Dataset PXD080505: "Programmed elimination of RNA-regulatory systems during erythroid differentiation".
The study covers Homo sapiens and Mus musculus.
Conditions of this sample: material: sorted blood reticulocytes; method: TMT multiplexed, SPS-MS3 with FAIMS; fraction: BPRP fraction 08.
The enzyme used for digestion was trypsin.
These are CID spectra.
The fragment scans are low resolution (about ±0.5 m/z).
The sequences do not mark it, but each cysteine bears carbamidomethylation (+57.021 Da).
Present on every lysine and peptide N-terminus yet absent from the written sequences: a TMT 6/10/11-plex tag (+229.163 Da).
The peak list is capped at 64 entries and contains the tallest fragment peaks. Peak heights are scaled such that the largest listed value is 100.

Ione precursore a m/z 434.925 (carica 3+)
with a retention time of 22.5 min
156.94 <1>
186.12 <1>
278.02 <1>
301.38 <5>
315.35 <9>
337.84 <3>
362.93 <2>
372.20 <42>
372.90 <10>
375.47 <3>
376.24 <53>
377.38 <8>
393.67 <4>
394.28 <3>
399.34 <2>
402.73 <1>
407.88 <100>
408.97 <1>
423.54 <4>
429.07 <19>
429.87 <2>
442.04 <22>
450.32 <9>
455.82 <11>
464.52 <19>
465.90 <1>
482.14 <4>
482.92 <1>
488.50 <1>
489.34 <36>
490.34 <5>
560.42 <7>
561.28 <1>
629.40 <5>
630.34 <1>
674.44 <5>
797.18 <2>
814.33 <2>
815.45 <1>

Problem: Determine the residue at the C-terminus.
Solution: The residue is lysine (K).

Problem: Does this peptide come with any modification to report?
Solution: No modification to report.

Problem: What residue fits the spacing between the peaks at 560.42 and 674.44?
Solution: A residue mass of 114.04, that of asparagine (N), matches the observed gap of 114.02.

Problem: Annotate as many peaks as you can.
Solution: {"407.88": "b5++", "376.24": "y1", "372.20": "b4++", "489.34": "y2", "464.52": "b6++", "429.07": "parent-H2O+++", "315.35": "b3++", "377.38": "y1 isotope", "560.42": "y3", "629.40": "b3", "674.44": "y4", "490.34": "y2 isotope", "482.14": "b2", "337.84": "y4++", "630.34": "b3 isotope", "561.28": "y3 isotope"}

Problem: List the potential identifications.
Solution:
1. HDFNALK, probability 99%